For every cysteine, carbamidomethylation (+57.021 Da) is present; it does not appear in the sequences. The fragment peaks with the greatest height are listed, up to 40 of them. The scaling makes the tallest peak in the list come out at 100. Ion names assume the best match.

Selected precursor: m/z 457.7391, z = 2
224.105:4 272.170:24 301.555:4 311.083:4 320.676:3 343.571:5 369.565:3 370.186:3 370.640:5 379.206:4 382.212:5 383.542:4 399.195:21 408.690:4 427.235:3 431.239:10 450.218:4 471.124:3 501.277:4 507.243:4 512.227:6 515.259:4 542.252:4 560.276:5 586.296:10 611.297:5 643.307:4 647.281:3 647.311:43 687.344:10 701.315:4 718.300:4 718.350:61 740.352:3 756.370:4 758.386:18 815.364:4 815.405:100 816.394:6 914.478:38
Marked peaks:
ion	m/z
y8	815.405
y7	718.350
y6	647.311
y8-18(2+)	399.195
y4	431.239
y5	560.276
y7-17	701.315
b8	740.352
Potential peptides:
1. VPASEQGAR - 99%
Modifications: none
Error: +2.1 ppm
Explained intensity: 54%
Backbone bonds with an ion: 6 of 8
Order taken from the database: Q6-A8

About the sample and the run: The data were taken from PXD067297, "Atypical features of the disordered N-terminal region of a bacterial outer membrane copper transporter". Sample organism: Caulobacter vibrioides NA1000. Sample details: strain: NA1000; medium: PYE. Proteins were subjected to digestion with trypsin. MS instrument: timsTOF Pro.